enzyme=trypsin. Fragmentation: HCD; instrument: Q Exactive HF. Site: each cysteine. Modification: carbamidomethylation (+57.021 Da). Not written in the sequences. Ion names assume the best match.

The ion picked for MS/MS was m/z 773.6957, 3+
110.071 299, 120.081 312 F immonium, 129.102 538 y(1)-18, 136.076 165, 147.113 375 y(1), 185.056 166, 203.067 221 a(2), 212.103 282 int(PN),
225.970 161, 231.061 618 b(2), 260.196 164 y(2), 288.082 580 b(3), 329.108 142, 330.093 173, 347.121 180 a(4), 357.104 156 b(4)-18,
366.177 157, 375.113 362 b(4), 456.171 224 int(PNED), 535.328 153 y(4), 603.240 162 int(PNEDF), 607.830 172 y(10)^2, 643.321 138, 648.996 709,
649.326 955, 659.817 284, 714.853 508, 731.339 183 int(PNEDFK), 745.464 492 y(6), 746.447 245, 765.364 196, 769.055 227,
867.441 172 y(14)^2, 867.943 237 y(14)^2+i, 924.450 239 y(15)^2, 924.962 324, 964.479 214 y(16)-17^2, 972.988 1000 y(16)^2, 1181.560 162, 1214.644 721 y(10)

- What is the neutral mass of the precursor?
  Take the m/z, subtract 1.00728, multiply what remains by 3, and you get 2318.065 Da.

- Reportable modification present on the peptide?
  No, nothing to report.

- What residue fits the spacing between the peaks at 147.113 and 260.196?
  Subtraction gives 113.083, which matches the residue mass of leucine or isoleucine (L/I) (113.084).

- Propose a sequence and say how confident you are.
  {"DDGSPNEDFKPEDQPLFQIK": "99%"}

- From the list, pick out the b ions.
  b2, b3 and b4.